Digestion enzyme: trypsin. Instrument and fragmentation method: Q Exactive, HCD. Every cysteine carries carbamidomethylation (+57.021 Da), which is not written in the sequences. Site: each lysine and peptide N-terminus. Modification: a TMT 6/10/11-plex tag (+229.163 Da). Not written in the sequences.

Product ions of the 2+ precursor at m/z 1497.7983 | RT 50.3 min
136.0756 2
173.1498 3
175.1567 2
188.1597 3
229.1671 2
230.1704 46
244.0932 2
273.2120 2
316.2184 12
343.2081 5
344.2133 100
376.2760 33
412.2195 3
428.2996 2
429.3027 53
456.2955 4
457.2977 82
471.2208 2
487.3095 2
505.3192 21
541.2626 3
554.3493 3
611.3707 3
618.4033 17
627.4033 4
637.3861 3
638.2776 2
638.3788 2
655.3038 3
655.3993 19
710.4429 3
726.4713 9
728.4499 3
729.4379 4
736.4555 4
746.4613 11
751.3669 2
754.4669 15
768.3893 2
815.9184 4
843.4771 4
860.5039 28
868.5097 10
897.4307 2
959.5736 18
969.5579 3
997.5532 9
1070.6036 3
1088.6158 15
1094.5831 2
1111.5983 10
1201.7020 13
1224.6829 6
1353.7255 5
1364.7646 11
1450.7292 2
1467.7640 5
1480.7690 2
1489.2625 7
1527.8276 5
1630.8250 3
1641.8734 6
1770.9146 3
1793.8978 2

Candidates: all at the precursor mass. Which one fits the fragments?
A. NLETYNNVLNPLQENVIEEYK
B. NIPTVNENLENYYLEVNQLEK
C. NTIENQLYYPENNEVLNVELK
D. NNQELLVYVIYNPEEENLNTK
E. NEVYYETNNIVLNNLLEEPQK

B; NIPTVNENLENYYLEVNQLEK. The counts of b and y ions that match are 3 for A, 25 for B, 3 for C, 2 for D and 2 for E.

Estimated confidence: 99%
Annotated peaks: [(136.0756, "immonium Y"), (230.1704, "intact tag"), (244.0932, "internal-NE"), (316.2184, "a1"), (344.2133, "b1"), (376.2760, "y1"), (412.2195, "internal-PTVN"), (429.3027, "a2"), (457.2977, "b2"), (471.2208, "internal-NENL"), (487.3095, "y2-H2O"), (505.3192, "y2"), (541.2626, "internal-PTVNE"), (554.3493, "b3"), (618.4033, "y3"), (627.4033, "a4"), (637.3861, "b4-H2O"), (655.3038, "internal-PTVNEN"), (655.3993, "b4"), (726.4713, "a5"), (728.4499, "y4-H2O"), (729.4379, "y4-NH3"), (736.4555, "b5-H2O"), (746.4613, "y4"), (754.4669, "b5"), (843.4771, "y5-NH3"), (860.5039, "y5"), (868.5097, "b6"), (959.5736, "y6"), (969.5579, "a7"), (997.5532, "b7"), (1070.6036, "y7-H2O"), (1088.6158, "y7"), (1111.5983, "b8"), (1201.7020, "y8"), (1224.6829, "b9"), (1353.7255, "b10"), (1364.7646, "y9"), (1450.7292, "b11-NH3"), (1467.7640, "b11"), (1527.8276, "y10"), (1630.8250, "b12"), (1641.8734, "y11"), (1770.9146, "y12"), (1793.8978, "b13")]